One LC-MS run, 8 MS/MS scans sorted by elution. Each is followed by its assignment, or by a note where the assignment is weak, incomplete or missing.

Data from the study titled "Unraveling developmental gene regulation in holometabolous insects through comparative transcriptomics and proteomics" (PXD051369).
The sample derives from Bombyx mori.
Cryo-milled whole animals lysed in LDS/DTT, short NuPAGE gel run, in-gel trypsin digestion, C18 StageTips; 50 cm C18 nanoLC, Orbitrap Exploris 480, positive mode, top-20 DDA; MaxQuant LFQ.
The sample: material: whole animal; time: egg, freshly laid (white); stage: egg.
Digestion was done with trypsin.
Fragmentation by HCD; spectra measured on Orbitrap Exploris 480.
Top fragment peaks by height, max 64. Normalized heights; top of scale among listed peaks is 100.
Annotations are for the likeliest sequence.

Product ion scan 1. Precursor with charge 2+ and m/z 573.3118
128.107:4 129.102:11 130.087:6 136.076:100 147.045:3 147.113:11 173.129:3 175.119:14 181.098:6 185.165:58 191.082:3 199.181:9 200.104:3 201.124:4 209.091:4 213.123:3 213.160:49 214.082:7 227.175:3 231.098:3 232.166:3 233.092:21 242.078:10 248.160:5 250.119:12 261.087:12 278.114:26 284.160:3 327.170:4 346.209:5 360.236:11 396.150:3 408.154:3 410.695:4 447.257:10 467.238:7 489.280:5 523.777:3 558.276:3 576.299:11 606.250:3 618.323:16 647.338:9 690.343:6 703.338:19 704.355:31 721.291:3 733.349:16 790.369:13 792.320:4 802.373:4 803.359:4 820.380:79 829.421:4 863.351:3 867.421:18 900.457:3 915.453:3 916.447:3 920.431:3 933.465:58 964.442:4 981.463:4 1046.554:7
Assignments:
* 175.12 = y1 +R
* 360.24 = y2 +K(cam)
* 489.28 = y3 +E
* 618.32 = y4 +E
* 733.35 = y5 +D
* 820.38 = y6 +S
* 410.70 = y6(2+)
* 933.47 = y7 +I
* 467.24 = y7(2+)
* 1046.55 = y8 +L
* 523.78 = y8(2+)
* 213.16 = b2 +VL
* 802.37 = y6-18
* 803.36 = y6-17
* 915.45 = y7-18
* 916.45 = y7-17
* 185.17 = a2
* 173.13 = int IS-28
* 199.18 = int LI-28
* 201.12 = int IS
* 227.18 = int LI
Proposed sequence: VLISDEEK(cam)R
Confidence: medium, 75%
Also possible: something unlisted (very low, 25%)
Observed mass: 1144.609 Da

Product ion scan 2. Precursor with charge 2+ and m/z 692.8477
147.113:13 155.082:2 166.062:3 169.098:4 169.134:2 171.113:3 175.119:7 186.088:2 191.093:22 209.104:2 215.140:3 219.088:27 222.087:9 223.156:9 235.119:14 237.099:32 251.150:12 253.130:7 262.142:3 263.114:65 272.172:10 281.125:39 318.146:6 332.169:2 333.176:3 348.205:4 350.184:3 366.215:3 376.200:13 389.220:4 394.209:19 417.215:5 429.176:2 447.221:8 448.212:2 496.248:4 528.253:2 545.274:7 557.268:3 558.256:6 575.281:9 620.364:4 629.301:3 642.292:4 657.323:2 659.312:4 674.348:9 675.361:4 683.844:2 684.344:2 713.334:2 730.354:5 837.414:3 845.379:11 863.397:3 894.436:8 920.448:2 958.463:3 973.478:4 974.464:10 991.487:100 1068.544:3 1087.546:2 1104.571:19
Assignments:
* 147.11 = y1 +K
* 262.14 = y2 +D
* 333.18 = y3 +A
* 447.22 = y4 +N
* 575.28 = y5 +Q
* 674.35 = y6 +V
* 837.41 = y7 +Y
* 894.44 = y8 +G
* 991.49 = y9 +P
* 496.25 = y9(2+)
* 1104.57 = y10 +L
* 281.13 = b2 +(ac)-TH
* 394.21 = b3 +L
* 557.27 = y5-18
* 558.26 = y5-17
* 657.32 = y6-17
* 973.48 = y9-18
* 974.46 = y9-17
* 1087.55 = y10-17
* 263.11 = b2-18
* 376.20 = b3-18
* 253.13 = a2
* 366.22 = a3
* 683.84 = precursor-18(2+)
* 155.08 = int PG
* 186.09 = int NA
* 223.16 = int HL-28
* 251.15 = int HL
* 318.15 = int PGY
* 348.21 = int HLP
* 417.22 = int PGYV
* 429.18 = int QNAD
* 545.27 = int PGYVQ
* 659.31 = int PGYVQN
* 684.34 = precursor-18(2+) isotope
Proposed sequence: (ac)-THLPGYVQNADK
Confidence: fairly high, 90%
Explained intensity: 68%; Bond coverage: 10 of 11; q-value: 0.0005; Organism: Bombyx mori; Observed mass: 1383.681 Da

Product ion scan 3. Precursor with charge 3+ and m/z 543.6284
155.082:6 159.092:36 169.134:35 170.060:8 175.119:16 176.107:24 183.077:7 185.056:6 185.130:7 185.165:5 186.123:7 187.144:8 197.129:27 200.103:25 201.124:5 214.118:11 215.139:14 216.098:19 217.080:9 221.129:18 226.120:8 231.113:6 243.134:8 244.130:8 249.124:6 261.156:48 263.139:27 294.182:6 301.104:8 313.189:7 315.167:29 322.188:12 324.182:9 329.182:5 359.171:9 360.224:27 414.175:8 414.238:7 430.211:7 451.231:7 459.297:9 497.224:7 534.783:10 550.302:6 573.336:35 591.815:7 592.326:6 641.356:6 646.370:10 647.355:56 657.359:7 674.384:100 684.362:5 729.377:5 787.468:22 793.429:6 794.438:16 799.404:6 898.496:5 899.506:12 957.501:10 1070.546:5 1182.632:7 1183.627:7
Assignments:
* 294.18 = y2 +FK
* 1182.63 = y9
* 591.82 = y9(2+)
* 641.36 = y10(2+) +V
* 249.12 = b2 +FT
* 231.11 = b2-18
* 221.13 = a2
* 1183.63 = y9 isotope
Proposed sequence: FTPVLENNRVYFK selected as M+2
Confidence: low, 60%
Also possible: something unlisted (low, 40%)
Observed mass: 1627.863 Da (M+2 peak)

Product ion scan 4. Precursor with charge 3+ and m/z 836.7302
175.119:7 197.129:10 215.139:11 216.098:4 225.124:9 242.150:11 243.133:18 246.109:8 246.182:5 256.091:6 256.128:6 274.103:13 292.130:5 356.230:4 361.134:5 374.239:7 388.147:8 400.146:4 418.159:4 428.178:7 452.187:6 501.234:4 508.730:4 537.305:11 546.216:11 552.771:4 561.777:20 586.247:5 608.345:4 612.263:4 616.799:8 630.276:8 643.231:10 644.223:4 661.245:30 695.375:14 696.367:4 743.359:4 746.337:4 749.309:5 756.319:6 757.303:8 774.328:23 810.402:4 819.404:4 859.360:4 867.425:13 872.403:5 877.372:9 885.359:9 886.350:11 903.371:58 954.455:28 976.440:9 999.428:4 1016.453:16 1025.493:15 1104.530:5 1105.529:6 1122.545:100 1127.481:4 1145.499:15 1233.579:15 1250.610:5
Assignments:
* 246.18 = y2 +VK
* 374.24 = y3 +Q
* 537.31 = y4 +Y
* 608.35 = y5 +A
* 695.38 = y6 +S
* 810.40 = y7 +D
* 867.43 = y8 +G
* 954.46 = y9 +S
* 1025.49 = y10 +A
* 1122.55 = y11 +P
* 561.78 = y11(2+)
* 1250.61 = y12 +Q
* 274.10 = b2 +(cam)-SE
* 361.13 = b3 +S
* 418.16 = b4 +G
* 546.22 = b5 +Q
* 661.25 = b6 +D
* 774.33 = b7 +L
* 903.37 = b8 +E
* 1016.45 = b9 +I
* 1145.50 = b10 +E
* 356.23 = y3-18
* 1104.53 = y11-18
* 1105.53 = y11-17
* 552.77 = y11-18(2+)
* 1233.58 = y12-17
* 616.80 = y12-18(2+)
* 256.09 = b2-18
* 400.15 = b4-18
* 643.23 = b6-18
* 644.22 = b6-17
* 756.32 = b7-18
* 757.30 = b7-17
* 885.36 = b8-18
* 886.35 = b8-17
* 999.43 = b9-17
* 1127.48 = b10-18
* 246.11 = a2
* 746.34 = a7
* 215.14 = int LE-28
* 216.10 = int ASG
* 225.12 = int LE-18
* 242.15 = int IQ
* 243.13 = int LE
* 256.13 = int PAS
* 292.13 = int YQ
* 388.15 = int SGQD
* 428.18 = int PASGD
Proposed sequence: (cam)-SESGQDLEIEIQPASGDSAYQVK
Confidence: medium, 65%
Also possible: SE(cam)SGQDLEIEIQPASGDSAYQVK (very low, 10%); something unlisted (very low, 25%)
The doubt is over which residue is modified.
Observed mass: 2507.169 Da

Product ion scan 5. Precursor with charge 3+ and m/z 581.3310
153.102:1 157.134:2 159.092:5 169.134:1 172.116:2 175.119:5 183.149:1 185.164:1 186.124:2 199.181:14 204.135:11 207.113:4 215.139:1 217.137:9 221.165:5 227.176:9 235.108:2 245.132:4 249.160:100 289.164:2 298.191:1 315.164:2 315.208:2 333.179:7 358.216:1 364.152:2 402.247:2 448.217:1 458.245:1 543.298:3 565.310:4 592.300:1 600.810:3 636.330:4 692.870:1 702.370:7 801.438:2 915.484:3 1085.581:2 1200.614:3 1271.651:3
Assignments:
* 175.12 = y1 +R
* 289.16 = y2 +N
* 402.25 = y3 +I
* 565.31 = y4 +Y
* 702.37 = y5 +H
* 801.44 = y6 +V
* 915.48 = y7 +N
* 458.25 = y7(2+)
* 1085.58 = y9 +GL
* 543.30 = y9(2+)
* 1200.61 = y10 +N(deam)
* 600.81 = y10(2+)
* 1271.65 = y11 +A
* 636.33 = y11(2+)
* 692.87 = y12(2+) +L
* 227.18 = b2 +LI
* 358.22 = b3 +M
* 592.30 = y10-17(2+)
* 199.18 = a2
Proposed sequence: LIMLAN(deam)GLNVHYINR
Confidence: fairly high, 90%
Explained intensity: 29%; Bond coverage: 12 of 14; Observed mass: 1740.971 Da

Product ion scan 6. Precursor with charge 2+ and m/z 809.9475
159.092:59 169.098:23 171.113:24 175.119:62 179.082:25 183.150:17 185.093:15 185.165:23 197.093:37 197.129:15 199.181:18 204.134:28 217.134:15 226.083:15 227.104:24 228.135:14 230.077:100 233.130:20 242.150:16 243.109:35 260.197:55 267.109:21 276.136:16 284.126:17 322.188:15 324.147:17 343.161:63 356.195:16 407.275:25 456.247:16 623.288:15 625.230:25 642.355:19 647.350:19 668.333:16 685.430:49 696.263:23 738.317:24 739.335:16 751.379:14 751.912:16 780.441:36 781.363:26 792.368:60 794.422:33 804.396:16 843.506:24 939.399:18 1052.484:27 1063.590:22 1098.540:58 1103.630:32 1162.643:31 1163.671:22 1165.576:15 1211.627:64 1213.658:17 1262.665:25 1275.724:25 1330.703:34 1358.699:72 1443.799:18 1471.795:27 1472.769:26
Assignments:
* 260.20 = y2 +LK
* 1063.59 = y8
* 1162.64 = y9 +V
* 1275.72 = y10 +L
* 230.08 = b2 +DN
* 343.16 = b3 +L
* 456.25 = b4 +L
* 1098.54 = b9
* 1211.63 = b10 +L
* 1358.70 = b11 +F
* 1471.80 = b12 +L
* 1330.70 = a11
Proposed sequence: DNLLVEREELFLK selected as M+1
Confidence: high, 99%
Explained intensity: 31%; Bond coverage: 8 of 12; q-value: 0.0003; Organism: Bombyx mori; Observed mass: 1617.880 Da (M+1 peak)

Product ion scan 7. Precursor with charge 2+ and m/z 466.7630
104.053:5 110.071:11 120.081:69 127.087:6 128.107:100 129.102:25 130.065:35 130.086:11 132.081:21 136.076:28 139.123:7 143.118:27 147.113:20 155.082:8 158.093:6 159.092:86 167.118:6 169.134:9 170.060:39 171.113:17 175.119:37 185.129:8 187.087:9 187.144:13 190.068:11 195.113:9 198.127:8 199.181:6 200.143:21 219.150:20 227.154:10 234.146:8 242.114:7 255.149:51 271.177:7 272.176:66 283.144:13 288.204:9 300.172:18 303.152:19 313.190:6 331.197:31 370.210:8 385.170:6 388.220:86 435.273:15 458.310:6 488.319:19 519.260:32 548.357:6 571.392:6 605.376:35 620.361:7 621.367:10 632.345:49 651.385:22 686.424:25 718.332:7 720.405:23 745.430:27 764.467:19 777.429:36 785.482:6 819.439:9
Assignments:
* 175.12 = y1 +R
* 288.20 = y2 +L
* 435.27 = y3 +F
* 548.36 = y4 +L
* 605.38 = y5 +G
* 720.41 = y6 +D
* 777.43 = y7 +G
* 385.17 = b4
* 158.09 = y1-17
* 271.18 = y2-17
* 195.11 = b2-18
* 128.11 = a1
* 185.13 = a2
* 120.08 = imm(F)
Proposed sequence: (ac)-LGDGLFLR
Confidence: fairly high, 90%
Explained intensity: 26%; Bond coverage: 7 of 7; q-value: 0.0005; Observed mass: 931.511 Da

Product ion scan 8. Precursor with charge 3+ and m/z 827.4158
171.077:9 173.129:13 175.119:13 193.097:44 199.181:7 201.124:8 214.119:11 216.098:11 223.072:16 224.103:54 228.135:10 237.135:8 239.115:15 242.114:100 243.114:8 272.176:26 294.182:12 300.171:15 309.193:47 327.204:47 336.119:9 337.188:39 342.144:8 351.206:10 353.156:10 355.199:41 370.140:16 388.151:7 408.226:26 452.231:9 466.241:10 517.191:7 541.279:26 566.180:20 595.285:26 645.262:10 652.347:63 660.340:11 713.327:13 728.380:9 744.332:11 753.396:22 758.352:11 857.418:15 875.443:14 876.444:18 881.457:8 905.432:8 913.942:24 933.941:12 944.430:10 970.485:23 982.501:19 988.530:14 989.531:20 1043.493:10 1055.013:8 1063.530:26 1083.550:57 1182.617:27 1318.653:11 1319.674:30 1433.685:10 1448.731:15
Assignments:
* 294.18 = y2 +FK
* 351.21 = y3 +G
* 408.23 = y4 +G
* 652.35 = y6 +PF
* 753.40 = y7 +T
* 881.46 = y8 +Q
* 982.50 = y9 +T
* 1083.55 = y10 +T
* 1182.62 = y11 +V
* 1319.67 = y12 +H
* 660.34 = y12(2+)
* 1448.73 = y13 +E
* 913.94 = y16(2+) +NTY
* 970.49 = y17(2+) +I
* 1063.53 = y18(2+) +W
* 242.11 = b3 +(+26)-AGS
* 355.20 = b4 +I
* 541.28 = b5 +W
* 905.43 = y16-17(2+)
* 1055.01 = y18-17(2+)
* 224.10 = b3-18
* 337.19 = b4-18
* 214.12 = a3
* 327.20 = a4
* 173.13 = int SI-28
* 201.12 = int SI
* 216.10 = int NT
* 228.14 = int IN
* 237.14 = int HV
* 272.18 = int IW-28
* 300.17 = int IW
Proposed sequence: (+26)-AGSIWINTYEHVTTQTPFGGFK
Confidence: fairly high, 90%
Explained intensity: 63%; Bond coverage: 15 of 21; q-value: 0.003; Organism: Bombyx mori; Observed mass: 2479.226 Da